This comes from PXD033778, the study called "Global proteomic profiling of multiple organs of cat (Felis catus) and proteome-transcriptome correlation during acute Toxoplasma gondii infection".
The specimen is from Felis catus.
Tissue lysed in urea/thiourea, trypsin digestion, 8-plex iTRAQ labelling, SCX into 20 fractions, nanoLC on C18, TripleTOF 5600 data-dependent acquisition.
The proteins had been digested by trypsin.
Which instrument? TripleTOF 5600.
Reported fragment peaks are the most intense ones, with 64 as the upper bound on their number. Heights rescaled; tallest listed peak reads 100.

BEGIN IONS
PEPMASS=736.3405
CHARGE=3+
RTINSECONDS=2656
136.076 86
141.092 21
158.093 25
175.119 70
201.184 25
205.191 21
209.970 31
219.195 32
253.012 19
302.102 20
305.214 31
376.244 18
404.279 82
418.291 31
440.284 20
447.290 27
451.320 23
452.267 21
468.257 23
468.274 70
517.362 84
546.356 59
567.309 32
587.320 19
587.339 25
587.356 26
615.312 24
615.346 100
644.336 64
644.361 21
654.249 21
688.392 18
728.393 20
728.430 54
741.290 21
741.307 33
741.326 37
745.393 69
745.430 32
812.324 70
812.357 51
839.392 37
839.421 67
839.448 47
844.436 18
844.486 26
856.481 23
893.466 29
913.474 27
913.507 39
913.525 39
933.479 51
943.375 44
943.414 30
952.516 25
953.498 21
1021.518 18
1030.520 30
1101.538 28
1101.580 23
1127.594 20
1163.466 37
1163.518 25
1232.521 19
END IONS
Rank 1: [iTRAQ8plex]-YFLQGMGYMASSC[Carbamidomethyl]MTR (0.99)
PTMs: an iTRAQ 8-plex tag on the N-terminus and carbamidomethylation on C13; Molecular formula: C88[13C]7H147N24[15N]O27S4; Error: +0.5 ppm; Bond coverage: 11 of 15; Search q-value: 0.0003; From protein: NDRG family member 2 (NDRG2, A0ABI7Y0K3); Residues: 329-344; Order not shown by the fragments: S11-T15
Identified fragments: 615.346 = b2 | 136.076 = imm. Y | 812.324 = y7 | 175.119 = y1 | 468.274 = b1 | 728.430 = b3 | 839.448 = b4-NH3 | 943.375 = y8 | 913.507 = b5 | 1163.466 = y10 | 741.307 = y6 | 305.214 = cleaved tag | 587.356 = a2 | 158.093 = y1-NH3 | 1101.580 = b7 | 856.481 = b4 | 440.284 = a1